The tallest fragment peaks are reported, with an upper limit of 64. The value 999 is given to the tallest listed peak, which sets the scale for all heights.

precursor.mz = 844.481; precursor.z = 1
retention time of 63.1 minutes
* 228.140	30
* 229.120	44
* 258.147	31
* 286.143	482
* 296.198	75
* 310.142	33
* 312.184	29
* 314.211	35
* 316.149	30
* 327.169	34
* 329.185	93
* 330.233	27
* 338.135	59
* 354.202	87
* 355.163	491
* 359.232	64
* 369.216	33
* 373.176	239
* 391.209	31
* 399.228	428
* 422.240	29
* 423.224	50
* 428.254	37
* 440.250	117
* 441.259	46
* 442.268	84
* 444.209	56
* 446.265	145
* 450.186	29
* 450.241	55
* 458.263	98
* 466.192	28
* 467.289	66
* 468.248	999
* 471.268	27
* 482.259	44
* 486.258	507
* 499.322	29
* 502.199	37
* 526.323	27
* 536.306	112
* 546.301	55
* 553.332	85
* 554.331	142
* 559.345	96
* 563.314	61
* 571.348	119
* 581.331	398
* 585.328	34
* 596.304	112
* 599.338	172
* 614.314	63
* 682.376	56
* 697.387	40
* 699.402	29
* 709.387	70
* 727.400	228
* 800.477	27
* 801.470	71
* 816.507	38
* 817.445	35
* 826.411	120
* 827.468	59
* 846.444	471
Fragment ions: 359.232 (y(4)) | 446.265 (y(5) +S) | 559.345 (y(6) +I) | 229.120 (b(2) +VE) | 286.143 (b(3) +G) | 399.228 (b(4) +I) | 486.258 (b(5) +S) | 585.328 (b(6) +V) | 428.254 (y(5)-18) | 727.400 (y(8)-18) | 468.248 (b(5)-18) | 258.147 (a(3)) | 458.263 (a(5)) | 827.468 (p-17) | 228.140 (int(VGA))
Likeliest peptide: VEGISVGAI, probability 50%; or LDGISQVL, probability 50%
More than one sequence is compatible with the scan.

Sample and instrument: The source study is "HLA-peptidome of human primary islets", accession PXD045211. Sample species: Homo sapiens. Sample details: material: pancreatic islets; clinical group: non-diabetic donor; treatment: none (untreated); extract: HLA class I-bound peptides (W6/32 immunoprecipitation). Prep note: protease digestion skipped. Note that the instrument was timsTOF SCP.